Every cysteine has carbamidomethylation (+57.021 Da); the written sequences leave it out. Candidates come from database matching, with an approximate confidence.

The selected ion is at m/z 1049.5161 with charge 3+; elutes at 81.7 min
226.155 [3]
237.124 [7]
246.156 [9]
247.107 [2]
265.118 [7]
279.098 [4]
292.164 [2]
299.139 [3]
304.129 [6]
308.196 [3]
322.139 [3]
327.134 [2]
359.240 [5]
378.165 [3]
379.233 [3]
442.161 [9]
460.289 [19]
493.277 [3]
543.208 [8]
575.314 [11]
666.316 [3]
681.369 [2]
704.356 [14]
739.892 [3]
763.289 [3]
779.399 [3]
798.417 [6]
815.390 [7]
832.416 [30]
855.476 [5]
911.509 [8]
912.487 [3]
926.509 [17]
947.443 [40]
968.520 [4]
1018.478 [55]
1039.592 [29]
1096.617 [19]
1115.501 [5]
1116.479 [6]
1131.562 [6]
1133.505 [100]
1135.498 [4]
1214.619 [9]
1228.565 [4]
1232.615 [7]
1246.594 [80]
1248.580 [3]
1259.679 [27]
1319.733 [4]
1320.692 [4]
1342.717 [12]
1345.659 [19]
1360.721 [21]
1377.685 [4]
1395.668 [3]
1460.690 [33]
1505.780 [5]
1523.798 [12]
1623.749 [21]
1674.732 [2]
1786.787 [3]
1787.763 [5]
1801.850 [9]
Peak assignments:
y2 +AR	246.16
y3 +L	359.24
y4 +T	460.29
y5 +D	575.31
y6 +E	704.36
y7 +Q	832.42
y8 +D	947.44
y9 +A	1018.48
y10 +D	1133.51
y11 +L	1246.59
y12 +V	1345.66
y13 +D	1460.69
y14 +Y	1623.75
b2 +KP	226.16
b8	855.48
b9 +A	926.51
b10 +L	1039.59
b11 +G	1096.62
b12 +Y	1259.68
b13 +T	1360.72
b14 +Y	1523.80
y7-NH3	815.39
y10-H2O	1115.50
y10-NH3	1116.48
b13-H2O	1342.72
b14-H2O	1505.78
int(YT-CO)	237.12
int(YT-H2O)	247.11
int(YT)	265.12
int(YD)	279.10
int(YY-CO)	299.14
int(GYT-H2O)	304.13
int(PPI)	308.20
int(GYT)	322.14
int(YY)	327.13
int(YDV)	378.17
int(PPIA)	379.23
int(YYD)	442.16
int(PPIAN)	493.28
int(TYYD)	543.21
Potential peptides: {"KPPIANSFALGYTYYDVLDADQEDTLAR": "very high"}
Mods: none | Calculated mass: 3145.5244 Da | Matched intensity: 87% | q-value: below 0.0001 | Source protein: Dynein light intermediate chain (SMACR_06004, A0A8S8ZEQ0) | Protein positions: 81-108 | Organism: Sordaria macrospora | Observed mass: 3145.526 Da

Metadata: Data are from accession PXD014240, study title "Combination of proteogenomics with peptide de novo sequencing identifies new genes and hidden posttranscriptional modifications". In terms of species, the sample is from Sordaria macrospora. The sample: strain: R19027 (wild type); genotype: wild type; genome: PRJNA391581; material: mycelium; time: 7 days; medium: BMM liquid medium; method: trypsin digestion, pH 8. Peptides were produced with trypsin as the protease.